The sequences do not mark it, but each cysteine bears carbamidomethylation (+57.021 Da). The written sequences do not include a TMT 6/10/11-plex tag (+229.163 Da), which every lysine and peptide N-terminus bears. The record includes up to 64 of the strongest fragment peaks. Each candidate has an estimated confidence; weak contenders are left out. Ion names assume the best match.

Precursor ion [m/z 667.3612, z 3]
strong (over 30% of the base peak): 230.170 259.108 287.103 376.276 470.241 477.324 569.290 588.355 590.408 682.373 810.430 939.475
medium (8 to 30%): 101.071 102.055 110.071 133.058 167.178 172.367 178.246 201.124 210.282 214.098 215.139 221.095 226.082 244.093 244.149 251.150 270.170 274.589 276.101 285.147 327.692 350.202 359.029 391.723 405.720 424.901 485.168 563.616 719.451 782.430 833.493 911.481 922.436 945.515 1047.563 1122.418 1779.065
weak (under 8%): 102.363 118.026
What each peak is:
| m/z | ion |
|---|---|
| 101.071 | immonium Q |
| 102.055 | immonium E |
| 110.071 | immonium H |
| 215.139 | int IT |
| 226.082 | int EN-H2O |
| 230.170 | tag ion |
| 244.093 | int EN |
| 285.147 | b3(2+) |
| 376.276 | y1 |
| 405.720 | b5(2+) |
| 470.241 | b6(2+) |
| 477.324 | y2 |
| 569.290 | b3 |
| 590.408 | y3 |
| 682.373 | b4 |
| 719.451 | y4 |
| 810.430 | b5 |
| 833.493 | y5 |
| 911.481 | a6 |
| 939.475 | b6 |
| 945.515 | y6-NH3 |
Putative peptide: HSDLQEVENEITK
Reliability: 99%
Chemical formula: C80[13C]8H144N20[15N]2O30 | Mass error: -0.5 ppm | Share of listed intensity explained: 62% | Cleavages seen: 9 of 12 | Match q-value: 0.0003 | Species: Homo sapiens | Observed mass: 1999.062 Da

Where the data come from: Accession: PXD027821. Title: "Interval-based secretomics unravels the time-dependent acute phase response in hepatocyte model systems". The biological source of the sample is Homo sapiens. The digestion used trypsin. The spectra were recorded on Q Exactive.